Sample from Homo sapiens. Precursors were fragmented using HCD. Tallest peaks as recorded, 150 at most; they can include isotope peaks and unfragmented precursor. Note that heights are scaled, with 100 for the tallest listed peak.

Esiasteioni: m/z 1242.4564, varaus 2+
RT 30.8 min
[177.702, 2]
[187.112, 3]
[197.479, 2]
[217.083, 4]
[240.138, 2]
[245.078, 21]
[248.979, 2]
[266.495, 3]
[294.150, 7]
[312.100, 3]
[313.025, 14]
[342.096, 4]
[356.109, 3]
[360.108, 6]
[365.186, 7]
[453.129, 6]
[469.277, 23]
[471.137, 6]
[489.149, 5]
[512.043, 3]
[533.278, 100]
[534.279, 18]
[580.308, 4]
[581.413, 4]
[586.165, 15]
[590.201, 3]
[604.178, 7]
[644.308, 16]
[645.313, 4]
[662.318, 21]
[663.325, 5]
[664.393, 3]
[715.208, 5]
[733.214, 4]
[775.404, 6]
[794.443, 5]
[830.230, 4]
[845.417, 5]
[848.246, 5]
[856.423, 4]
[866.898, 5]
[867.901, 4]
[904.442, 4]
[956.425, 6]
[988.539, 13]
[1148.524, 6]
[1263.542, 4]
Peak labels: 294.150 -> y2; 365.186 -> y3; 533.278 -> y5; 662.318 -> y6; 775.404 -> y7; 904.442 -> y8; 1148.524 -> y10; 1263.542 -> y11; 245.078 -> b2; 489.149 -> b4; 604.178 -> b5; 733.214 -> b6; 848.246 -> b7; 469.277 -> y5-CH4SO; 644.308 -> y6-H2O; 356.109 -> b3-H2O; 471.137 -> b4-H2O; 586.165 -> b5-H2O; 715.208 -> b6-H2O; 830.230 -> b7-H2O; 217.083 -> a2; 342.096 -> internal EDD-H2O; 360.108 -> internal EDD; 534.279 -> y5 isotope; 645.313 -> y6-H2O isotope; 663.325 -> y6 isotope
Candidate: DEEDDEDEDEDEDEIEPAAM[Oxidation]K
Confidence in the match: 0.99
Calculated mass: 2482.8813 Da
Precursor mass error: +6.8 ppm
From protein: Nucleolin (NCL, P19338)
Protein's organism: Homo sapiens